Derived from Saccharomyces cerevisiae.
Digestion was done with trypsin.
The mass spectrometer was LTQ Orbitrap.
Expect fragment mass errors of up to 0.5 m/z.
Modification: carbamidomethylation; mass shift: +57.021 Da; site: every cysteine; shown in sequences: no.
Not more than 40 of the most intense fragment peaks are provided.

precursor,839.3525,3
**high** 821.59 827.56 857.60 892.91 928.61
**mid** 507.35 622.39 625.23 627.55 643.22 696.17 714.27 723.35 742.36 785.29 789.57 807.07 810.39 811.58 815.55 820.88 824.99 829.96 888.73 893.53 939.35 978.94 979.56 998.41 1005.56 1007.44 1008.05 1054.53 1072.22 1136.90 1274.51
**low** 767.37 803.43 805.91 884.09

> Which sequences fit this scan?
EDEEGTAATETEKADESTDGGM[+15.9949]VK
Confidence: almost certain

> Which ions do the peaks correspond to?
507.35 y5+, 622.39 y6+, 723.35 y7+, 810.39 y8+, 939.35 y9+, 1054.53 y10+, 627.55 y12++, 742.36 y14++, 807.07 y15++, 857.60 y16++, 892.91 y17++, 928.61 y18++, 978.94 y19++, 1007.44 y20++, 1072.22 y21++, 1136.90 y22++, 803.43 b8+, 696.17 b13++, 789.57 b15++, 884.09 y17-H2O++, 998.41 y20-H2O++, 643.22 b6-H2O+, 714.27 b7-H2O+, 785.29 b8-H2O+, 811.58 y8+ isotope

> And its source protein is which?
Protein CAJ1 (CAJ1, P39101), residues 120 to 143.

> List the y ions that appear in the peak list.
y5, y6, y7, y8, y9, y10, y12, y14, y15, y16, y17, y18, y19, y20, y21 and y22.